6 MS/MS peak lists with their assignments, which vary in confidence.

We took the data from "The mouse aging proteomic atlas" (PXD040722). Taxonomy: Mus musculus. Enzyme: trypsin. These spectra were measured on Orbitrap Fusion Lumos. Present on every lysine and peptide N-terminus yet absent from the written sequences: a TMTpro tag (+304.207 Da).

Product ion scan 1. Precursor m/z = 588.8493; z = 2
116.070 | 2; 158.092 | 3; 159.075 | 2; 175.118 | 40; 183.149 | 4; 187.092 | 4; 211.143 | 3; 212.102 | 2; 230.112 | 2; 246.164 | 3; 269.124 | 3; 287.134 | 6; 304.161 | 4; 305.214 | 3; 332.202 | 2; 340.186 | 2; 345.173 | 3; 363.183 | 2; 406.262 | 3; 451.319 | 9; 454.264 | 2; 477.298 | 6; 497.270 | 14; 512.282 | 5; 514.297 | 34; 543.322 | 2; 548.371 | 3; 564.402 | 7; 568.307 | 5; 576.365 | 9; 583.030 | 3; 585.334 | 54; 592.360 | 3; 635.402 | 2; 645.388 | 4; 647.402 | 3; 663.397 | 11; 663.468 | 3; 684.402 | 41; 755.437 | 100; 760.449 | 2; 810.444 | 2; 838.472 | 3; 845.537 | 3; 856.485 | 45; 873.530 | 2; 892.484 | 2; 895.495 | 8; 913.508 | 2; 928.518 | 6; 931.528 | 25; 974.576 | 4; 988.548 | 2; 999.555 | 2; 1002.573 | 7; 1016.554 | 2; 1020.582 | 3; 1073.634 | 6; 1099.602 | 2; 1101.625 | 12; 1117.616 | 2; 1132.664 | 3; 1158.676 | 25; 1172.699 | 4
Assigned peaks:
175.118: y1+
304.161: y2+
514.297: y4+
576.365: b3+
663.397: b4+
760.449: b5+
873.530: b6+
1002.573: b7+
158.092: y1-NH3+
287.134: y2-NH3+
497.270: y4-NH3+
645.388: b4-H2O+
548.371: a3+
635.402: a4+
845.537: a6+
974.576: a7+
340.186: PLE internal
305.214: tag ion
Suggested sequence: ITGSPLER
Est. probability: 0.70
Close rivals: none of these (prob. 0.30)
Measured neutral mass: 1175.684 Da

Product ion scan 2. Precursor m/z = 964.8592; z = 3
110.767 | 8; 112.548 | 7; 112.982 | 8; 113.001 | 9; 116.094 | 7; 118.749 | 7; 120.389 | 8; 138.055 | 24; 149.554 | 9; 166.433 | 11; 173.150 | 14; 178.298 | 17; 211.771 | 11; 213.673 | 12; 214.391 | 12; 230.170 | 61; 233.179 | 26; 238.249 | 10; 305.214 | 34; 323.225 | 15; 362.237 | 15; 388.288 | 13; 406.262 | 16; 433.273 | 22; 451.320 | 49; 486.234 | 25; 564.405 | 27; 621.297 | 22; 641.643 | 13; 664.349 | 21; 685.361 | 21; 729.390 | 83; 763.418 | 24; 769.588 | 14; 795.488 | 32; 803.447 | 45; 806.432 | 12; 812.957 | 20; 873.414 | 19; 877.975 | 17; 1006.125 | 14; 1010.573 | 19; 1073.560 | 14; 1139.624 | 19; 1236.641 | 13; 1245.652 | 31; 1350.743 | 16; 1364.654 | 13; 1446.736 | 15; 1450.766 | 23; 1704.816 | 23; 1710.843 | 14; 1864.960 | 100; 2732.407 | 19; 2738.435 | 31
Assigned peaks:
451.320: y1+
564.405: y2+
795.488: y5+
1010.573: y8+
1139.624: y9+
406.262: b1+
664.349: b3+
763.418: b8++
812.957: b9++
1864.960: b11-H2O+
305.214: tag ion
Suggested sequence: TEEATKEQVEESGAGSSLK
Est. probability: 0.98
Chemical formula: C104[13C]21H209N25[15N]6O45
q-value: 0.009
Source protein: Golgb1 protein (Golgb1, B2RWW2)
Residues: 942-960
Taxon: Mus musculus
Measured neutral mass: 2891.556 Da
Order taken from the database: A4-Q8, S12-A14, G15-S17

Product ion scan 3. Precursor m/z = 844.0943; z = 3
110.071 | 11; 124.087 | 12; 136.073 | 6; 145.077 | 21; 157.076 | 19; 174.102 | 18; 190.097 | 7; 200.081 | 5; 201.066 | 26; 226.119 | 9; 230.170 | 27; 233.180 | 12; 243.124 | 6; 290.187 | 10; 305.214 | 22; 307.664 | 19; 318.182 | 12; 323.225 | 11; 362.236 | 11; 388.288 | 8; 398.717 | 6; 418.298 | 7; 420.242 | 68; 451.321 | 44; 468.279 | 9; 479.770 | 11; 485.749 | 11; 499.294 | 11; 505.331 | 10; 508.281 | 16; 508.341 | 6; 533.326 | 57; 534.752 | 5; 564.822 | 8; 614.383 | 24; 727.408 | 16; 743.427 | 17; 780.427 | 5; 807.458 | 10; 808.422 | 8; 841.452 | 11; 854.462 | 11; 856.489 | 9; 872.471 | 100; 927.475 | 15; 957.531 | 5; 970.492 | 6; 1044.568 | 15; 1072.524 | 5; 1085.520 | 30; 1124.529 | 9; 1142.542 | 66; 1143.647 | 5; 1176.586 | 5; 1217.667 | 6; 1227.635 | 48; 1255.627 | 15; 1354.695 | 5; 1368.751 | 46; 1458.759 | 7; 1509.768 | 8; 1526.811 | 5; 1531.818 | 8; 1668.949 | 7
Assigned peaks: no assignments
Suggested sequence: unassigned
Measured neutral mass: 2529.261 Da

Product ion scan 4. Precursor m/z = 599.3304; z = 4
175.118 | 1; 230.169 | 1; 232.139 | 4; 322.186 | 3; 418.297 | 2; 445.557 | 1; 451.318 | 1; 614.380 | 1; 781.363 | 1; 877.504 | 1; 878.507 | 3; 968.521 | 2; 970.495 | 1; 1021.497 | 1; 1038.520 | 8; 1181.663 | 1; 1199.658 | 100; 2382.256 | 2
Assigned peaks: no assignments
Suggested sequence: none found
Measured neutral mass: 2393.292 Da

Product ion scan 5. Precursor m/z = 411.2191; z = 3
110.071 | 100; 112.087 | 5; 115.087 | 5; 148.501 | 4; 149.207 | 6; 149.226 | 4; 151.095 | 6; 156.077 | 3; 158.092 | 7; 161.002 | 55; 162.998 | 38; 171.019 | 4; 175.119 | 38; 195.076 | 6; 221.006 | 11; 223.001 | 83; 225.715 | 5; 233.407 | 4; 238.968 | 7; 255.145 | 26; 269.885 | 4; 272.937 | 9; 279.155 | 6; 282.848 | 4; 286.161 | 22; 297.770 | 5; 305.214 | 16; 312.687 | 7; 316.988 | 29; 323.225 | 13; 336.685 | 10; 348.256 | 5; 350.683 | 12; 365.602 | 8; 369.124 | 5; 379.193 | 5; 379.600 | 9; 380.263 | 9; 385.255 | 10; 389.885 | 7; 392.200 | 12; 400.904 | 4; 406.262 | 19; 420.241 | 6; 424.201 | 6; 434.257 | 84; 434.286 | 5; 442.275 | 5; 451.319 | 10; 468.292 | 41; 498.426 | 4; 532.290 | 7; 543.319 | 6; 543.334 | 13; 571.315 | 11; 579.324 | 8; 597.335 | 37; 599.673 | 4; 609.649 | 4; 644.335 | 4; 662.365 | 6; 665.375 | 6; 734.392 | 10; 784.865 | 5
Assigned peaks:
175.119: y1+
385.255: y3+
532.290: y4+
434.257: b1+
571.315: b2+
286.161: b2++
350.683: b3++
424.201: b4++
158.092: y1-NH3+
255.145: y2-NH3+
468.292: y4-CH4SO+
597.335: y5-CH4SO+
734.392: y6-CH4SO+
406.262: a1+
543.319: a2+
389.885: precursor-CH4SO+++
110.071: imm H
112.087: imm R-NH3
305.214: tag ion
Suggested sequence: EHEM(+15.99)LPR
Est. probability: 0.50
Close rivals: none of these (prob. 0.50)
Measured neutral mass: 1230.635 Da

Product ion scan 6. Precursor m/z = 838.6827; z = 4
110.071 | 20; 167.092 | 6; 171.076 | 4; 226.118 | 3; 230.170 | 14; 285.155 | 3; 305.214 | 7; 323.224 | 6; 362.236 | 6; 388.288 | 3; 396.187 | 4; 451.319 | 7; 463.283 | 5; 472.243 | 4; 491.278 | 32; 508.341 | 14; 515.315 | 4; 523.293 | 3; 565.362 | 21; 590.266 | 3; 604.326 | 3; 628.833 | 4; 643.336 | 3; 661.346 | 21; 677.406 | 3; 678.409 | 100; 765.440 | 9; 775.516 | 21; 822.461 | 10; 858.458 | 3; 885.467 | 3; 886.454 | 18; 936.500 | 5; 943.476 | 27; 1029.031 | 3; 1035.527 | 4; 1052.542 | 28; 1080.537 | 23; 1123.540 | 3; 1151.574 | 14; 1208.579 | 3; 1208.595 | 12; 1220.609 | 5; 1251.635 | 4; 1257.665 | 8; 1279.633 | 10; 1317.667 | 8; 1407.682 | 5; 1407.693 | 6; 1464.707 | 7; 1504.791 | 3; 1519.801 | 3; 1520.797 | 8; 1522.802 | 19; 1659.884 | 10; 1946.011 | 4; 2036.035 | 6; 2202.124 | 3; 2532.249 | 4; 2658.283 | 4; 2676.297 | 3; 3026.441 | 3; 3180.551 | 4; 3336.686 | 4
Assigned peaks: no assignments
Suggested sequence: no confident match
Measured neutral mass: 3350.702 Da